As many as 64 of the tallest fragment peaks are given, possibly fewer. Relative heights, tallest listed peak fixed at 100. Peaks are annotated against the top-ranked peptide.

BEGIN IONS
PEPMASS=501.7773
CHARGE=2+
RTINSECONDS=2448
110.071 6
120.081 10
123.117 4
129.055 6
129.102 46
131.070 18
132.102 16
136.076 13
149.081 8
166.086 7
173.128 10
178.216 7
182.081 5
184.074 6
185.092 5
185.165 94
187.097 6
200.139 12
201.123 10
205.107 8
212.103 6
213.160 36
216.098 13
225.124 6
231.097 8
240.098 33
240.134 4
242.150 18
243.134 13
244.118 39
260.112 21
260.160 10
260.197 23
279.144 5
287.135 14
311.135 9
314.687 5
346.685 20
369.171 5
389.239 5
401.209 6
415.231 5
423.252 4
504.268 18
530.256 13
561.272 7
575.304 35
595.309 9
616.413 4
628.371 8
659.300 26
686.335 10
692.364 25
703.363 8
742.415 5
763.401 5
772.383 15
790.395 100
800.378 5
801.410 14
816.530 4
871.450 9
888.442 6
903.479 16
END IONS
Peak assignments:
mz,ion
132.102,y1
504.268,y4
575.304,y5
703.363,y6
790.395,y7
903.479,y8
213.160,b2
742.415,b7
871.450,b8
243.134,y2-H2O
686.335,y6-NH3
772.383,y7-H2O
185.165,a2
287.135,int SQA
415.231,int SQAK
ID: VLSQAKDEL - very strong, 99%
Molecular formula: C43H75N11O16
Mass error: +0.7 ppm
Share of listed intensity explained: 41%
Bonds covered: 7 of 8
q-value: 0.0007
Protein's organism: Homo sapiens
Precursor neutral mass: 1001.540 Da

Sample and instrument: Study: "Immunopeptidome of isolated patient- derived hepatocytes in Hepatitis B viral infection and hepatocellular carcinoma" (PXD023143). In terms of species, the sample is from Homo sapiens. Conditions of this sample: extract: HLA-I bound peptides (immunoprecipitation). Digestion: none; peptides measured without protease treatment. Instrument used: Orbitrap Fusion Lumos. Fragmentation used: HCD.